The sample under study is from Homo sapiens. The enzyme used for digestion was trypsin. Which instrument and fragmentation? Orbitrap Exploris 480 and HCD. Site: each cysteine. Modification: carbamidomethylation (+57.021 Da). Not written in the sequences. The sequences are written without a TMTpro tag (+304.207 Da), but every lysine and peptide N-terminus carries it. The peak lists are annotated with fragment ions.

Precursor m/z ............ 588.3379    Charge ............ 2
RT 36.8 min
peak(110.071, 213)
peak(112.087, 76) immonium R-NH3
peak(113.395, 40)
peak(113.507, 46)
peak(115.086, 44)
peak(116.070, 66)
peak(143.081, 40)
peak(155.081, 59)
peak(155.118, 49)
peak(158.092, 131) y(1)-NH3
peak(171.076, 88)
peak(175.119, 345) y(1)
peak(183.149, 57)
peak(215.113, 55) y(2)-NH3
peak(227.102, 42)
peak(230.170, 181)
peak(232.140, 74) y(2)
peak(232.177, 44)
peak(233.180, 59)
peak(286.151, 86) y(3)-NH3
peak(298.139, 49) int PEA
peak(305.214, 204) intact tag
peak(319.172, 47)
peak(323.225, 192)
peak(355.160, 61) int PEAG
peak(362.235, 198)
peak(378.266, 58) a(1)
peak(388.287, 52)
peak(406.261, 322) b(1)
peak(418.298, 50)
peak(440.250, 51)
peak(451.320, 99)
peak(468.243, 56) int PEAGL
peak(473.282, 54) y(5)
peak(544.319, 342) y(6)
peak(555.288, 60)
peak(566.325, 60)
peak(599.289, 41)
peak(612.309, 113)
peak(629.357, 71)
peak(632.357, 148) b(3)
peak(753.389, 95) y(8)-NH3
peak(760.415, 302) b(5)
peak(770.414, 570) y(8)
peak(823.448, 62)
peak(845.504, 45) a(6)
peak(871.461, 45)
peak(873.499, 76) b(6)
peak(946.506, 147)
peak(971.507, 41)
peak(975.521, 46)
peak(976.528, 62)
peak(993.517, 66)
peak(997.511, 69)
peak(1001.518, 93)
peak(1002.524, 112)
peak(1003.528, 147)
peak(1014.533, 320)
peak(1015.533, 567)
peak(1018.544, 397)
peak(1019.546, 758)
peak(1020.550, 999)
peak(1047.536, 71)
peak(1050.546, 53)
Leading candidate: TPEAGLAGR (prob. 0.99)
PTMs: only the fixed ones
Mass error: -1.6 ppm
Intensity explained: 34%
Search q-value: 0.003
From protein: Filamin-binding LIM protein 1 (FBLIM1, Q8WUP2)
Residues: 51-59
Organism: Homo sapiens
Measured neutral mass: 1174.661 Da